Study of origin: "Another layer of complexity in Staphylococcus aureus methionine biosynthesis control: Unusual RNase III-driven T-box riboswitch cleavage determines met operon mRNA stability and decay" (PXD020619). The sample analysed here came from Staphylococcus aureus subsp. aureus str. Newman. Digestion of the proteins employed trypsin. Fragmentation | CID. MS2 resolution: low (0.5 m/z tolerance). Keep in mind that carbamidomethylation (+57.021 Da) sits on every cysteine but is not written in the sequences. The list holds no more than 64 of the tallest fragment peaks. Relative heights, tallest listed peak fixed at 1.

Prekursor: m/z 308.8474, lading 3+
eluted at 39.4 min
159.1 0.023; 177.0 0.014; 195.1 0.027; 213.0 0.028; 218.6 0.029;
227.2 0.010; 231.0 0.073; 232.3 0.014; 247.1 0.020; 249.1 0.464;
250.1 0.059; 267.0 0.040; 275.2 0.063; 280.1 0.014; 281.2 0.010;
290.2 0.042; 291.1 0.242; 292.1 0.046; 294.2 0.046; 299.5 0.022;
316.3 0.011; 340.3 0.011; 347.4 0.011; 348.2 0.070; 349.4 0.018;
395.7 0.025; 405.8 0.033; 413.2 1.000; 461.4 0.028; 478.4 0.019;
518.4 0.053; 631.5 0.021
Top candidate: VGHIGLYR[Label:13C(6)15N(4)]
Confidence in the match: 98%
Not ruled out: none in contention
Monoisotopic mass: 923.5217 Da
Intensity explained: 47%
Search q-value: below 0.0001
Precursor neutral mass: 923.520 Da
Identified fragments:
413.2  y7^2
348.2  y2
518.4  y4
294.2  b3
461.4  y3
631.5  y5